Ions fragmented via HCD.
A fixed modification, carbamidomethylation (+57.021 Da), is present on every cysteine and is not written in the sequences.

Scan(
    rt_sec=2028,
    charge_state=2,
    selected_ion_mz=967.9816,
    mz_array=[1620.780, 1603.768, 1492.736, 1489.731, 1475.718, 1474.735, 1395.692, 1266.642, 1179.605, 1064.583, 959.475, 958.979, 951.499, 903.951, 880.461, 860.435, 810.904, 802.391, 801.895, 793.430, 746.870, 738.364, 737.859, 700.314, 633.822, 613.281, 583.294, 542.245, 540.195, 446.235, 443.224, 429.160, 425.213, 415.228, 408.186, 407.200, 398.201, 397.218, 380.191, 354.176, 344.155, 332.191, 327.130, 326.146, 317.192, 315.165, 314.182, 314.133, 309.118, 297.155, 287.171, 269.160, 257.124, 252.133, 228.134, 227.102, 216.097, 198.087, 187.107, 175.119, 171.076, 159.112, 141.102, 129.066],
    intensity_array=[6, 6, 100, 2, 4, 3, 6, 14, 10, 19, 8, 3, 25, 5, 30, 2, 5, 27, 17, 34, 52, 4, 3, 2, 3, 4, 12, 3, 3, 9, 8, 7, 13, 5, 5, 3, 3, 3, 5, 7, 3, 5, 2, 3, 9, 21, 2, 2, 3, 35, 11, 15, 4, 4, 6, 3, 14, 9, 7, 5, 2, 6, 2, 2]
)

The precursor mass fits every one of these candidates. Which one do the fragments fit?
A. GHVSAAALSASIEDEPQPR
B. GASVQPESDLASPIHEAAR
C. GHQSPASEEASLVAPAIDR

The answer is B, GASVQPESDLASPIHEAAR. Number of matched b and y ions: 1 for A, 23 for B and 1 for C.

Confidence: near certain, 99%
Interpreted peaks: b2 (129.066), int. SV-CO (159.112), y1 (175.119), int. SV (187.107), b3-H2O (198.087), b3 (216.097), int. PE (227.102), int. VQ (228.134), a4 (287.171), b4-H2O (297.155), int. PES (314.133), b4 (315.165), y3 (317.192), int. IHE (380.191), a5 (415.228), b5-H2O (425.213), int. PESD (429.160), b5 (443.224), y4 (446.235), int. PESDL (542.245), y5 (583.294), int. PESDLA (613.281), y12 2+ (633.822), y14-H2O 2+ (737.859), y14-NH3 2+ (738.364), y14 2+ (746.870), y7 (793.430), y15-H2O 2+ (801.895), y15-NH3 2+ (802.391), y15 2+ (810.904), y16 2+ (860.435), y8 (880.461), y17 2+ (903.951), y9 (951.499), parent-H2O 2+ (958.979), parent-NH3 2+ (959.475), y10 (1064.583), y11 (1179.605), y12 (1266.642), y13 (1395.692), y14-H2O (1474.735), y14-NH3 (1475.718), b15 (1489.731), y14 (1492.736), y15-NH3 (1603.768), y15 (1620.780)